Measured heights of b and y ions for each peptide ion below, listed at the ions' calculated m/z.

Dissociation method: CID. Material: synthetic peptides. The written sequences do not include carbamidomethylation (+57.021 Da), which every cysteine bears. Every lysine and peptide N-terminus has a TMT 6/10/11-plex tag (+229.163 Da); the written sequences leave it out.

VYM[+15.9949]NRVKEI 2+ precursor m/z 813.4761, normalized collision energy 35
329.239 <15> "b1"
359.239 <2> "y4++"
455.244 <1> "b5++"
492.302 <8> "b2"
494.311 <2> "y6++"
618.402 <18> "y3"
639.337 <6> "b3"
649.360 <5> "y8++"
683.407 <30> "b7++"
717.471 <32> "y4"
747.929 <100> "b8++"
753.380 <8> "b4"
873.572 <4> "y5"
909.481 <6> "b5"
987.615 <5> "y6"
1008.550 <7> "b6"
1134.650 <6> "y7"
1297.714 <12> "y8"

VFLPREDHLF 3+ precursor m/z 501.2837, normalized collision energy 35
166.086 <1> "y1"
279.170 <4> "y2"
408.704 <18> "y6++"
486.297 <3> "b6++"
543.811 <11> "b7++"
612.340 <100> "b8++"
660.299 <1> "y5"
668.882 <11> "b9++"

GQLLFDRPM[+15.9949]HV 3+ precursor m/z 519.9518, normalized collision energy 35
255.145 <2> "y2"
328.171 <5> "y5++"
415.250 <5> "b2"
459.219 <5> "y7++"
499.233 <100> "y4"
528.334 <11> "b3"
530.311 <3> "b7++"
641.418 <6> "b4"
652.355 <14> "b9++"
720.885 <26> "b10++"
770.361 <2> "y6"
903.514 <4> "b6"
917.430 <4> "y7"

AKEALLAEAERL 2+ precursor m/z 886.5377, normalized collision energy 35
288.203 <18> "y2"
488.283 <64> "y4"
542.860 <36> "b6++"
578.379 <45> "b7++"
617.325 <9> "y5"
642.900 <73> "b8++"
658.465 <27> "b2"
678.419 <64> "b9++"
688.362 <27> "y6"
736.438 <27> "y11++"
742.940 <73> "b10++"
787.508 <73> "b3"
801.446 <27> "y7"
820.990 <100> "b11++"
858.545 <45> "b4"
914.531 <18> "y8"
971.629 <55> "b5"
985.568 <73> "y9"
1084.713 <55> "b6"
1114.610 <27> "y10"
1155.750 <45> "b7"
1284.793 <91> "b8"
1355.830 <18> "b9"
1471.868 <18> "y11"
1484.872 <45> "b10"

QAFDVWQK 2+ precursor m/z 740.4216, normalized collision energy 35
358.229 <19> "b1"
376.276 <14> "y1"
429.266 <13> "b2"
504.334 <14> "y2"
576.334 <11> "b3"
690.414 <33> "y3"
691.361 <100> "b4"
789.482 <65> "y4"
790.430 <43> "b5"
904.509 <17> "y5"
976.509 <11> "b6"
1051.577 <17> "y6"
1104.568 <14> "b7"
1122.615 <28> "y7"

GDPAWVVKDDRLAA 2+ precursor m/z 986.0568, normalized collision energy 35
430.277 <55> "y4"
545.304 <100> "y5"
656.395 <10> "b8++"
660.331 <10> "y6"
713.908 <10> "b9++"
756.388 <10> "b5"
771.422 <15> "b10++"
849.472 <25> "b11++"
855.456 <15> "b6"
906.014 <20> "b12++"
941.533 <25> "b13++"
954.525 <70> "b7"
1017.589 <20> "y7"
1116.657 <25> "y8"
1215.726 <20> "y9"
1311.782 <10> "b8"
1426.809 <80> "b9"
1541.836 <40> "b10"